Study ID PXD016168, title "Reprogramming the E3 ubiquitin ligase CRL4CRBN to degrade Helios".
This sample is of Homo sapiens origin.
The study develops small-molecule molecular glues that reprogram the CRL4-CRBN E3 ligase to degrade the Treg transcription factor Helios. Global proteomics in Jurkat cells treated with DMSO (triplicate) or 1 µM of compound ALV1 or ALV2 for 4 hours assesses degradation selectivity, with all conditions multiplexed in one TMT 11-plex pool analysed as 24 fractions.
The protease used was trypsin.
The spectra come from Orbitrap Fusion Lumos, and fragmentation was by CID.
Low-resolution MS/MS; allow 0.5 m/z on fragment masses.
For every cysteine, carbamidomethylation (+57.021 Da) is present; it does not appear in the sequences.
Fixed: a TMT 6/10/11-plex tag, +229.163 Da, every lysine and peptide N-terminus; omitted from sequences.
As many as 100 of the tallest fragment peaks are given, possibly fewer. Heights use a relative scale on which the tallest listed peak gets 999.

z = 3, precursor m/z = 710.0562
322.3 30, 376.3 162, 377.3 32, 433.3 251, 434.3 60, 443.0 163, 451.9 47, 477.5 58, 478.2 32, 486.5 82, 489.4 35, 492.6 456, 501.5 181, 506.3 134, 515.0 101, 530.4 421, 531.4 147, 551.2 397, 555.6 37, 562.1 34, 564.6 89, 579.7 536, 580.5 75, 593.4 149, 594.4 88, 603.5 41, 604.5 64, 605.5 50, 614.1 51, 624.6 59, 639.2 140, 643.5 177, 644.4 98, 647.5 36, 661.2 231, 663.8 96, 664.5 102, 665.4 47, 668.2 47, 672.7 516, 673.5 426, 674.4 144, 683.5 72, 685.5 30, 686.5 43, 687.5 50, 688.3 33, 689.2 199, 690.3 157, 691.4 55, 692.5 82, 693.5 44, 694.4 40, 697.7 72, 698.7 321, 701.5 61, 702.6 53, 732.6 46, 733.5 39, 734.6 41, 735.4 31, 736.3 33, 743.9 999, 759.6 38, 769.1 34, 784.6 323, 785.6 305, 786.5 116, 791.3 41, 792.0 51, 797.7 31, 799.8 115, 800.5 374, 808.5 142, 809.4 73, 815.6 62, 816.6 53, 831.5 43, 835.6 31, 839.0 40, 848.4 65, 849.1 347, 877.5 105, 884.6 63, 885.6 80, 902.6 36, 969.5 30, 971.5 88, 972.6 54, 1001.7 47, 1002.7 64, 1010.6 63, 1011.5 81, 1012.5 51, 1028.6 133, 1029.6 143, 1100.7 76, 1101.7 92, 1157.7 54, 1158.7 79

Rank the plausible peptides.
EFPVISVVGYTNCGK (prob. 0.99)

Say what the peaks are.
* 376.3 = y1
* 377.3 = y1 M+1
* 433.3 = y2
* 434.3 = y2 M+1
* 486.5 = y6^2
* 492.6 = b7-H2O^2
* 501.5 = b7^2
* 506.3 = b2
* 515.0 = y7^2
* 551.2 = b8^2
* 564.6 = y8^2
* 579.7 = b9^2
* 593.4 = y3
* 603.5 = b3
* 614.1 = y9^2
* 661.2 = b10^2
* 808.5 = y5
* 809.4 = y5 M+1
* 815.6 = b5
* 884.6 = b6-H2O
* 902.6 = b6
* 971.5 = y6
* 972.6 = y6 M+1
* 1001.7 = b7
* 1011.5 = y7-NH3
* 1012.5 = y7-NH3 M+1
* 1028.6 = y7
* 1100.7 = b8
* 1157.7 = b9

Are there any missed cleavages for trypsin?
No, none.

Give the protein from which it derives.
Putative GTP-binding protein 6 (GTPBP6, O43824), residues 293 to 307.